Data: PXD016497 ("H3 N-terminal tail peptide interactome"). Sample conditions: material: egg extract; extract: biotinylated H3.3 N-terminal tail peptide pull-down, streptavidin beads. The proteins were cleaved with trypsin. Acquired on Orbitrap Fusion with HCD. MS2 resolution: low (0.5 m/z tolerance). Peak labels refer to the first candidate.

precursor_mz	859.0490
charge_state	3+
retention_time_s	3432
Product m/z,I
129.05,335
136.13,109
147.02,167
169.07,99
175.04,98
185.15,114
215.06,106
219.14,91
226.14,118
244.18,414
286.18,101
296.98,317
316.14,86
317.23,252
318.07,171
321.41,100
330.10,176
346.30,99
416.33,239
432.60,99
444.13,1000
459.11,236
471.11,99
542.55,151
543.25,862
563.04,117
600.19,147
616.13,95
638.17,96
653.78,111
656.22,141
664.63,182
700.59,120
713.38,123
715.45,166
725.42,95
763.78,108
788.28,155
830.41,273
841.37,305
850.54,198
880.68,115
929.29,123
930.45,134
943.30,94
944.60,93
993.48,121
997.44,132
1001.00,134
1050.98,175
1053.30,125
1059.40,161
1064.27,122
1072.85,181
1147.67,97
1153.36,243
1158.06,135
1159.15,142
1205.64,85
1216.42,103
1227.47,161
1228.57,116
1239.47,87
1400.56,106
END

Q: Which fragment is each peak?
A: y1 147.02, y2 244.18, y17^2 929.29, y22^2 1216.42, b2 215.06, b3 330.10, b4 459.11, b11 1227.47, y1-H2O 129.05, y2-H2O 226.14, b19^2 or y19^2 1059.40, b11 iso1 1228.57

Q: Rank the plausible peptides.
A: [Acetyl]-TADEMKPEGPEHFTMDGSDITPK
Assignment confidence: high, 99%

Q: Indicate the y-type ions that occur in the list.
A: y1, y2, y17 and y22.

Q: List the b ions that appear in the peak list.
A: b2, b3, b4 and b11.

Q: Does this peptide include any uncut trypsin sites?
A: No missed cleavages.

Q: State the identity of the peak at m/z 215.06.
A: m/z 215.06 = b2; the first 2 residues (TA), charge 1+.